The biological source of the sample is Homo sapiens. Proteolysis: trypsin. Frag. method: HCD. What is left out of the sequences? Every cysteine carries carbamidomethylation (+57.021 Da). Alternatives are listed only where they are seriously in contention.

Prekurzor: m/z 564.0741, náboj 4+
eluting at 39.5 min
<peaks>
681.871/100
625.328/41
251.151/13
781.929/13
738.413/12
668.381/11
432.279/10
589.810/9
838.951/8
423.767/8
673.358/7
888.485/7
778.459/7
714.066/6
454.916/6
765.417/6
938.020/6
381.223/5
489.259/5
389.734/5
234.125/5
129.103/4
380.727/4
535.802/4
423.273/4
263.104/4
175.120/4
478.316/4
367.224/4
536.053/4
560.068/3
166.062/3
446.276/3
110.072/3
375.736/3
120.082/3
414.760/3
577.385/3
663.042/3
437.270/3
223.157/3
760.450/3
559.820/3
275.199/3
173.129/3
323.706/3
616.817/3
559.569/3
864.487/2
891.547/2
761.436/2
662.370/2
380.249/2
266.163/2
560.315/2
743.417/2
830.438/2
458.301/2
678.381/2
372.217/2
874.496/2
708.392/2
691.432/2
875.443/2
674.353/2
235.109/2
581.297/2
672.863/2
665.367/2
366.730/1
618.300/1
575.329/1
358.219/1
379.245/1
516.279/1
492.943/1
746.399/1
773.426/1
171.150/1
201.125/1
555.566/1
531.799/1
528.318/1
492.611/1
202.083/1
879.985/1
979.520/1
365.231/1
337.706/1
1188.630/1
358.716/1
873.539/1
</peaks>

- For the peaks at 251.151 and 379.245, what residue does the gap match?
  The observed gap, 128.094, agrees with the residue mass of lysine (K), 128.095.

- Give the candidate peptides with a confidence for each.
  1. LHKVVNSILAFREKEWQR | 99%

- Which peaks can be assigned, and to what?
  {"110.07": "imm(H)", "120.08": "imm(F)", "173.13": "SI-CO internal", "175.12": "y1", "201.13": "SI internal", "202.08": "NS internal", "223.16": "a2", "251.15": "b2", "266.16": "HK internal", "337.71": "b6-NH3++", "365.23": "HKV internal", "379.25": "b3", "380.73": "b7-H2O++", "381.22": "b7-NH3++", "389.73": "b7++", "437.27": "b8-H2O++", "446.28": "b8++", "454.92": "y10+++", "478.32": "b4", "489.26": "y3", "492.61": "y11+++", "492.94": "y11+++ isotope", "516.28": "y7++", "535.80": "y17++++", "536.05": "y17++++ isotope", "559.57": "parent-H2O++++", "559.82": "parent-NH3++++", "560.07": "parent-NH3++++ isotope", "560.32": "parent-NH3++++ 2nd isotope", "577.39": "b5", "581.30": "y8-NH3++", "589.81": "y8++", "616.82": "y9-NH3++", "618.30": "y4", "625.33": "y9++", "668.38": "y16+++", "672.86": "y10-H2O++", "673.36": "y10-NH3++", "681.87": "y10++", "691.43": "b6", "714.07": "y17+++", "738.41": "y11++", "746.40": "y5", "760.45": "b7-H2O", "761.44": "b7-NH3", "778.46": "b7", "781.93": "y12++", "830.44": "y13-NH3++", "838.95": "y13++", "873.54": "b8-H2O", "874.50": "b15-NH3++", "875.44": "y6", "888.49": "y14++", "891.55": "b8", "938.02": "y15++"}